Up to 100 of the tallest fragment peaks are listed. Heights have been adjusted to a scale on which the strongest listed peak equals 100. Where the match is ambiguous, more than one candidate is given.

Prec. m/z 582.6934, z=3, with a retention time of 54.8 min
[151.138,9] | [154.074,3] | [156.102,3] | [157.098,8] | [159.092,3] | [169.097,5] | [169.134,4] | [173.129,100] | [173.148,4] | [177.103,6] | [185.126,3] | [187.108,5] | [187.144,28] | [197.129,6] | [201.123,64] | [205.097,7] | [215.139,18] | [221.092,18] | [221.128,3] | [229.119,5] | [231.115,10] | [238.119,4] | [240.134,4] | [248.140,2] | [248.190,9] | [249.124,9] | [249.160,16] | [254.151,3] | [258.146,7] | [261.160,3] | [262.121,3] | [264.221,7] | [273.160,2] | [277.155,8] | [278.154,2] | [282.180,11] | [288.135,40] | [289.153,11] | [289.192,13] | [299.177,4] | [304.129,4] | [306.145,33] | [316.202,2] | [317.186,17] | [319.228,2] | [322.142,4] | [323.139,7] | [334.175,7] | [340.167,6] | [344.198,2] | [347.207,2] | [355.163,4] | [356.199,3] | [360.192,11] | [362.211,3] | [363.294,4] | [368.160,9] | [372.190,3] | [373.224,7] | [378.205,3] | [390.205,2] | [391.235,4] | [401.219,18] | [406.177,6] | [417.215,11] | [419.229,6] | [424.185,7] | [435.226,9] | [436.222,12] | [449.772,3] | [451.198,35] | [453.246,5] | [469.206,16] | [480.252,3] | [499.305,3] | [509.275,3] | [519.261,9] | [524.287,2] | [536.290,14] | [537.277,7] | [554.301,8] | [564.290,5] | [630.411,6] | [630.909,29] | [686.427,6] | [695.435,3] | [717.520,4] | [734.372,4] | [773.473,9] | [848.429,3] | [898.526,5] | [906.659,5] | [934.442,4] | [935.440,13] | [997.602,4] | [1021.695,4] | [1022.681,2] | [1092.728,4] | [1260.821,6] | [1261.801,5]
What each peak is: 151.138 is y1, 264.221 is y2, 363.294 is y3, 717.520 is y7, 906.659 is y9, 1021.695 is y10, 1092.728 is y11, 1260.821 is y13, 630.909 is y13(2+), 695.435 is y14(2+), 773.473 is y16(2+), 201.123 is b2, 258.146 is b3, 686.427 is y14-H2O(2+), 240.134 is b3-H2O, 173.129 is a2, 355.163 is internal PAAD
Peptide matches:
#1 TVGVEPAADGK(+4)GVVVVIK(+4) (confident, 99%)
Calculated monoisotopic mass: 1745.0538 Da
Precursor error: +2.6 ppm
Bonds covered: 11 of 17
Organism: Homo sapiens
Observed mass: 1745.058 Da
Residues the ladder does not order: T1-V2, P6-A7, G10-K11, G12-V15

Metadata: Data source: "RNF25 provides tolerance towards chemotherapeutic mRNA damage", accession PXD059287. Sample: Homo sapiens. Sample conditions: strain: HAP1; material: cells; dose: 5 µM; time: 4 hours; extract: diGly (ubiquitin remnant) peptide enrichment. Cleaved with trypsin. Peptides were fragmented with HCD and the spectra were recorded on Q Exactive Plus.